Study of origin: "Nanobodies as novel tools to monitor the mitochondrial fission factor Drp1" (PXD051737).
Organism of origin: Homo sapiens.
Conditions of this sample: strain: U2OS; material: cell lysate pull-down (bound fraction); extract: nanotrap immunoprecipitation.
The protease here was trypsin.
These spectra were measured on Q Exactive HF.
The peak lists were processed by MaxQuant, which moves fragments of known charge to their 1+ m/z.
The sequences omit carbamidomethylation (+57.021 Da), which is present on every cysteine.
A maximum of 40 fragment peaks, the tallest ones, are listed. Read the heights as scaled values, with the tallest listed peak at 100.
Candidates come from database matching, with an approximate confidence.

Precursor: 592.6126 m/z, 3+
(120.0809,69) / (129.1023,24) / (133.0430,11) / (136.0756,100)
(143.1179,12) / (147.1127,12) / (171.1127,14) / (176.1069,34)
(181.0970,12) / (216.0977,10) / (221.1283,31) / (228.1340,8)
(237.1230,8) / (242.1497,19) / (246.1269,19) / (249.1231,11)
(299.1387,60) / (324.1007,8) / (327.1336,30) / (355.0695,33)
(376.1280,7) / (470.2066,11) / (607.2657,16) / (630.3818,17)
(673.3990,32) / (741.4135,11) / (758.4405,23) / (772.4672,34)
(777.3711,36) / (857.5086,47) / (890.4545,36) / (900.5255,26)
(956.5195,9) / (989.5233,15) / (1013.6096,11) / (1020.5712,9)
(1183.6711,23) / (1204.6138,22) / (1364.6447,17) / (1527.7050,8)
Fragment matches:
120.0809 → imm(F)
129.1023 → y(1)-H2O+
133.0430 → imm(C(cam))
136.0756 → imm(Y)
143.1179 → LG-CO internal
147.1127 → y(1)+
171.1127 → LG internal
216.0977 → SQ internal
221.1283 → a(2)+
228.1340 → QV internal
249.1231 → b(2)+
324.1007 → YC internal
376.1280 → CSQ internal
470.2066 → y(3)+
607.2657 → y(4)+
777.3711 → y(6)+
890.4545 → y(7)+
989.5233 → y(8)+
1204.6138 → y(10)+
1364.6447 → y(11)+
1527.7050 → y(12)+
Leading candidate: FTYCSQVLGLHCYK
Chance of being right: 99%
Modifications: only the fixed ones; Calculated monoisotopic mass: 1774.8171 Da; Mass error: -0.6 ppm; Backbone bonds with an ion: 9 of 13; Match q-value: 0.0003; Protein's organism: Homo sapiens; Residues the ladder does not order: F1-T2, S5-Q6, G9-L10, C12-Y13